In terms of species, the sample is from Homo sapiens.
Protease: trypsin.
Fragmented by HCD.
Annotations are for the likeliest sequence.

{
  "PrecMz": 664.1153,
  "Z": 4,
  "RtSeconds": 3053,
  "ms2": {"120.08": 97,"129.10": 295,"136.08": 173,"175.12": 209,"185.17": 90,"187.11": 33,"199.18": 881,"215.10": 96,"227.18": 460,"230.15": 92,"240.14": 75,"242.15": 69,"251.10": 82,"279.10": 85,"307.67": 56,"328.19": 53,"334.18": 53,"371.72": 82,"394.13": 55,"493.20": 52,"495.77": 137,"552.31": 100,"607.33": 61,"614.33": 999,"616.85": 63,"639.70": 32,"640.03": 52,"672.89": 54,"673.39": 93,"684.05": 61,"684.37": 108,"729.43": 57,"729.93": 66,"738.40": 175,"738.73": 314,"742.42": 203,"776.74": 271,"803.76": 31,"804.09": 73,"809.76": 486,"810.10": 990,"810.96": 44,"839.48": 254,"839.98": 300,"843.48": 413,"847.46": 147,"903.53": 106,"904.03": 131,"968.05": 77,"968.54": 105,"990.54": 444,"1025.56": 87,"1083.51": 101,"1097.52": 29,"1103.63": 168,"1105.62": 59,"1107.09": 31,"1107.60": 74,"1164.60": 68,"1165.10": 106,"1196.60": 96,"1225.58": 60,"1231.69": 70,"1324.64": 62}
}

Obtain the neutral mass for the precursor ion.
2652.432 Da, which is the difference m/z − 1.00728 multiplied by 4.

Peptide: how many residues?
22 residues long.

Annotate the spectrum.
175.12: y1, 614.33: y5, 307.67: y5^2+, 742.42: y6, 371.72: y6^2+, 843.48: y7, 990.54: y8, 495.77: y8^2+, 1103.63: y9, 552.31: y9^2+, 1231.69: y10, 672.89: y11^2+, 729.43: y12^2+, 810.96: y13^2+, 839.48: y14^2+, 903.53: y15^2+, 968.05: y16^2+, 1025.56: y17^2+, 684.05: y17^3+, 1107.09: y18^2+, 738.40: y18^3+, 1164.60: y19^2+, 776.74: y19^3+, 809.76: y20^3+, 847.46: y21^3+, 227.18: b2, 1196.60: b10, 607.33: y10-H2O^2+, 199.18: a2, 187.11: int. VD-CO, 215.10: int. VD, 230.15: int. TK, 242.15: int. LQ, 251.10: int. DY-CO, 279.10: int. DY, 328.19: int. LVD, 334.18: int. GYL, 394.13: int. DYD, 493.20: int. VDYD, 120.08: imm F, 136.08: imm Y, 729.93: y12^2+ iso1, 738.73: y18^3+ iso1, 810.10: y20^3+ iso1, 839.98: y14^2+ iso1, 904.03: y15^2+ iso1, 1165.10: y19^2+ iso1

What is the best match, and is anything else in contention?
{"ILVDYDEKGYLLQIFTKPVQDR": 0.99}

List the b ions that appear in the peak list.
b2 and b10.

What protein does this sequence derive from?
4-hydroxyphenylpyruvate dioxygenase (HPD, P32754), residues 322 to 343.

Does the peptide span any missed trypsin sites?
1 missed, following K8.